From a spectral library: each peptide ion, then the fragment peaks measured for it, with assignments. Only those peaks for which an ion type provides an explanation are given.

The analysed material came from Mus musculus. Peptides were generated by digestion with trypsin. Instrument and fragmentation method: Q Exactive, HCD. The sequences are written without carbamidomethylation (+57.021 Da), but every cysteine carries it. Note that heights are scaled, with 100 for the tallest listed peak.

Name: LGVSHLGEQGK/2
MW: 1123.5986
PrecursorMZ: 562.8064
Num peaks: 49
84.045 13 Imm-E-H2O
84.081 62 Imm-K-NH3
86.097 100 Imm-L/I
101.071 13 Imm-Q
110.072 39 Imm-H
129.103 91 y1-H2O
130.087 25 y1-NH3
143.118 11 a2
147.113 44 y1
157.097 8 internal-GV
171.113 53 b2
186.124 18 y2-H2O
187.108 16 y2-NH3
197.105 9 internal-SH-CO
204.135 65 y2
225.099 40 internal-SH
244.130 13 internal-GVS
251.151 11 internal-HL
270.182 15 b3
314.182 16 y3-H2O
315.166 24 y3-NH3
332.193 28 y3
338.183 19 internal-SHL
339.206 7 b4-H2O
357.213 8 b4
381.188 8 internal-GVSH
384.704 48 y7 2+
419.213 8 y8-H2O 2+
419.708 7 y8-NH3 2+
428.220 89 y8 2+
461.238 9 y4
466.278 26 a5
476.263 14 b5-H2O
477.754 28 y9 2+
494.273 35 b5
506.265 89 y10 2+
518.258 98 y5
553.801 20 precursor-H2O 2+
579.362 15 a6
607.356 25 b6
631.342 73 y6
664.376 8 b7
768.401 46 y7
793.421 22 b8
837.422 7 y8-H2O
855.433 71 y8
921.480 10 b9
978.502 8 b10
1011.522 19 y10
How sure: secure, 99%

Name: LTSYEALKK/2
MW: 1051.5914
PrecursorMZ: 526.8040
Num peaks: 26
74.061 5 Imm-T
84.045 3 Imm-E-H2O
84.081 30 Imm-K-NH3
86.097 100 Imm-L/I
102.056 4 Imm-E
129.102 47 y1-H2O
130.086 14 y1-NH3
136.076 12 Imm-Y
147.113 18 y1
187.144 37 a2
197.129 11 b2-H2O
215.139 21 b2
275.208 8 y2
284.159 4 b3-H2O
364.150 4 internal-YEA
388.292 4 y3
410.732 10 y7-H2O 2+
419.736 6 y7 2+
451.183 9 internal-SYEA
459.328 7 y4
470.261 7 y8 2+
588.370 7 y5
751.434 9 y6
820.460 5 y7-H2O
838.466 35 y7
939.516 16 y8
How sure: secure, 99%